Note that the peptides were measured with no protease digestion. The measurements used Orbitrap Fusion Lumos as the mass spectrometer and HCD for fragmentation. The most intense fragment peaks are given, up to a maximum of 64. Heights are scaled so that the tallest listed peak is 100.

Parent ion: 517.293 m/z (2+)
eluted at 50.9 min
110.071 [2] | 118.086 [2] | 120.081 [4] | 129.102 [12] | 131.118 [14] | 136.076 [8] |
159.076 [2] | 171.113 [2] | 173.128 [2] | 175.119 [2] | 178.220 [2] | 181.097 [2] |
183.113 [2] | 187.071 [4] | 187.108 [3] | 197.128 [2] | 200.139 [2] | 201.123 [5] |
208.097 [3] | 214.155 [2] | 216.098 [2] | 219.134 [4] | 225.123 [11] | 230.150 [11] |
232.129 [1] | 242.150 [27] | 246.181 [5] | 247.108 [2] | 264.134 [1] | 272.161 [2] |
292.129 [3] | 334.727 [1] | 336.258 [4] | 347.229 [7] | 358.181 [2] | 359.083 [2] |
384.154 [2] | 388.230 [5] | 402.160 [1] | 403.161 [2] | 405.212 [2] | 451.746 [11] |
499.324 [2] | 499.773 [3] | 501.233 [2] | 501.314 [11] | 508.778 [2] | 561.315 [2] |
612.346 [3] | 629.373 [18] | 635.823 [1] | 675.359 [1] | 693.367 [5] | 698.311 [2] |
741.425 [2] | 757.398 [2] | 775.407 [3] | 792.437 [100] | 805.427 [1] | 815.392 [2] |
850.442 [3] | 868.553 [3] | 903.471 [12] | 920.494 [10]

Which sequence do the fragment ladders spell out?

The precursor ion (m/z 517.293, charge 2+) has a neutral mass of 1032.571 Da.

Beginning at water plus a proton (19.018), read the y ions from the C-terminus:
y1 118.086: +99.068 = V
y2 232.129: +114.043 = N
y3 388.230: +156.101 = R
y4 501.314: +113.084 = L/I
y5 629.373: +128.059 = Q
y6 792.437: +163.064 = Y
y7 920.494: +128.057 = Q
From the final y ion to the full peptide (MH+): 113.08 = L/I

Reading the b ions from the N-terminus, with a proton (1.007) as the start:
b2 242.150: +241.143 = possibly L/I + Q (order not shown)
b3 405.212: +163.062 = Y

Result: LQYQLRNV, 1032.572 Da (calculated). The steps do not tell L from I, so the letters chosen there are not shown by the ladders.

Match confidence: 99%
Explained peaks: 118.09: y1 +V | 232.13: y2 +N | 388.23: y3 +R | 501.31: y4 +L | 629.37: y5 +Q | 792.44: y6 +Y | 920.49: y7 +Q | 242.15: b2 +LQ | 405.21: b3 +Y | 612.35: y5-NH3 | 775.41: y6-NH3 | 903.47: y7-NH3 | 225.12: b2-NH3 | 214.16: a2 | 508.78: parent-NH3²⁺ | 264.13: int(QY-CO) | 292.13: int(QY) | 561.32: int(YQLR) | 136.08: imm. Y